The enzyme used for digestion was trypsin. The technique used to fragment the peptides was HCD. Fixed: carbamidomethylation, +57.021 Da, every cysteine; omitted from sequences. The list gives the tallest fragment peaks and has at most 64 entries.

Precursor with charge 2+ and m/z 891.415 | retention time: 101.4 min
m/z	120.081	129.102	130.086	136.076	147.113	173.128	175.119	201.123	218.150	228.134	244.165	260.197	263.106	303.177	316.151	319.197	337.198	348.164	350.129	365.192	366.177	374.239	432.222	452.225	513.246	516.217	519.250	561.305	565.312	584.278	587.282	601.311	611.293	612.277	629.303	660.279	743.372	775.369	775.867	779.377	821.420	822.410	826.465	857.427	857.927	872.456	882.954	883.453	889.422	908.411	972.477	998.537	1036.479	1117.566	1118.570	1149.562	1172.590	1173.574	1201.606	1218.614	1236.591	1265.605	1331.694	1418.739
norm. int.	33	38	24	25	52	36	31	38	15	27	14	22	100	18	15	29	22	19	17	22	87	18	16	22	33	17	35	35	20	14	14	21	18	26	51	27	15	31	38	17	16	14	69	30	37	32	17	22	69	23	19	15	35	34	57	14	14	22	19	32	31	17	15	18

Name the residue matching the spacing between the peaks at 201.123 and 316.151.
Delta = 115.028; match: aspartate (D) (residue mass 115.027).

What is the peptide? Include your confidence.
SLDTESLQEM(+15.99)ISEQR (confidence 0.99)

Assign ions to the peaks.
175.12 -> y1; 303.18 -> y2; 432.22 -> y3; 519.25 -> y4; 779.38 -> y6; 908.41 -> y7; 1036.48 -> y8; 1149.56 -> y9; 1236.59 -> y10; 201.12 -> b2; 316.15 -> b3; 972.48 -> y8-CH4SO; 1172.59 -> y10-CH4SO; 173.13 -> a2
Further peaks fit a co-eluting peptide: VAGHSLGYGFVNYVTAK [z=2] - 147.11 -> y1; 218.15 -> y2; 228.13 -> b3; 319.20 -> y3; 365.19 -> b4; 452.23 -> b5; 565.31 -> b6; 998.54 -> y9; 1218.61 -> y11; 1331.69 -> y12; 1418.74 -> y13